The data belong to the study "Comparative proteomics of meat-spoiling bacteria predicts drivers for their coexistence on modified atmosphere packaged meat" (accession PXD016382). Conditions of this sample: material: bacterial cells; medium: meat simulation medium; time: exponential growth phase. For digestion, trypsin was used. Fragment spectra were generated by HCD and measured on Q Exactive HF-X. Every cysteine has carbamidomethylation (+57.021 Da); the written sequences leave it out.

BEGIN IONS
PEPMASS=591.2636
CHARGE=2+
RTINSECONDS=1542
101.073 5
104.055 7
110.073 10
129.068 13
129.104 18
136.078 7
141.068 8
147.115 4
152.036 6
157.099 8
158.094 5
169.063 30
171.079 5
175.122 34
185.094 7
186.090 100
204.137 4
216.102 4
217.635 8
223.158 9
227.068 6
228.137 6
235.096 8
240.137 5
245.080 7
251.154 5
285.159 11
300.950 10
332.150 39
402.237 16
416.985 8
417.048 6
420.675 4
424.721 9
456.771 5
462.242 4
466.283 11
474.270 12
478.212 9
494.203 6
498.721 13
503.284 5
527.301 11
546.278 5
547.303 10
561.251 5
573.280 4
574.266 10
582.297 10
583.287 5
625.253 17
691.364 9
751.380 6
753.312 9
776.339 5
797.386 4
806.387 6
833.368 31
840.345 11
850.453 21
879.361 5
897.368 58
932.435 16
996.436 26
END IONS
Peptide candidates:
1) GQVGSQM[+15.9949]GMDR: 70%
2) GQVGSQMGM[+15.9949]DR: 25%
Protein's organism: Carnobacterium maltaromaticum | Neutral mass: 1180.513 Da
Fragment annotation (top candidate): 175.12 y1, 478.21 y4, 625.25 y5, 753.31 y6, 840.35 y7, 420.68 y7^2, 897.37 y8, 996.44 y9, 498.72 y9^2, 186.09 b2, 285.16 b3, 561.25 y5-64, 833.37 y8-64, 879.36 y8-18, 932.44 y9-64, 169.06 b2-17, 158.09 a2, 129.10 int(VG-28), 157.10 int(VG), 216.10 int(SQ), 228.14 int(QV), 101.07 Imm-Q, 104.06 Imm-M